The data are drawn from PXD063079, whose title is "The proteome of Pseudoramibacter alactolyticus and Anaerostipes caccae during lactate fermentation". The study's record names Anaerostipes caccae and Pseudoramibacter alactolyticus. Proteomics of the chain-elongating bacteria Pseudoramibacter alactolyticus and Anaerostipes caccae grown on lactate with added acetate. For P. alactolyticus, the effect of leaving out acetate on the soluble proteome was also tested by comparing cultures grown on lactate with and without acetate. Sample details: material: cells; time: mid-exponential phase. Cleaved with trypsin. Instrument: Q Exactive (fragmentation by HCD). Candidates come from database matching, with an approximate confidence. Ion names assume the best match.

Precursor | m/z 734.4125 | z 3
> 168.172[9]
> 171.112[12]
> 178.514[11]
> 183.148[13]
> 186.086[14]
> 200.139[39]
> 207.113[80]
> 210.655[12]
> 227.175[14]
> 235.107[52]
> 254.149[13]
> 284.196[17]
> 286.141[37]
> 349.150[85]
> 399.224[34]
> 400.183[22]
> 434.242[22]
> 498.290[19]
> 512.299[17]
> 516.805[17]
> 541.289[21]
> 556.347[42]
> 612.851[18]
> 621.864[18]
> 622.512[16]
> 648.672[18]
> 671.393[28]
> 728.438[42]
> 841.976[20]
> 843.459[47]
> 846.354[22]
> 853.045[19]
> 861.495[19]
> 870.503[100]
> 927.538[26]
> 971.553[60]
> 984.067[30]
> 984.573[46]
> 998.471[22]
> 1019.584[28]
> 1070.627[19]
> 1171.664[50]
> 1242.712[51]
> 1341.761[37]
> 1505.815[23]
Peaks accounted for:
m/z 556.35: y6
m/z 728.44: y8
m/z 843.46: y9
m/z 971.55: y10
m/z 1070.63: y11
m/z 1171.66: y12
m/z 1242.71: y13
m/z 621.86: y13^2
m/z 1341.76: y14
m/z 671.39: y14^2
m/z 870.50: y18^2
m/z 984.07: y20^2
m/z 1019.58: y21^2
m/z 235.11: b2
m/z 349.15: b3
m/z 612.85: y13-H2O^2
m/z 861.50: y18-H2O^2
m/z 207.11: a2
m/z 171.11: int(IG)
m/z 227.18: int(II)
m/z 284.20: int(IVA)
m/z 286.14: int(IGD)
m/z 399.22: int(IGDI)
m/z 400.18: int(NIGD)
m/z 984.57: y20^2 13C
Best match: YANIGDIIVATVKDATPGGVVK [99%]
Modified residues: none
Formula: C99H165N25O31
Intensity explained: 73%
Cleavages seen: 12 of 21
Source protein: Large ribosomal subunit protein uL14 (rplN, B0MGU7)
Precursor neutral mass: 2200.216 Da
Stretches of unproven order: G5-I8, A15-T16, P17-K22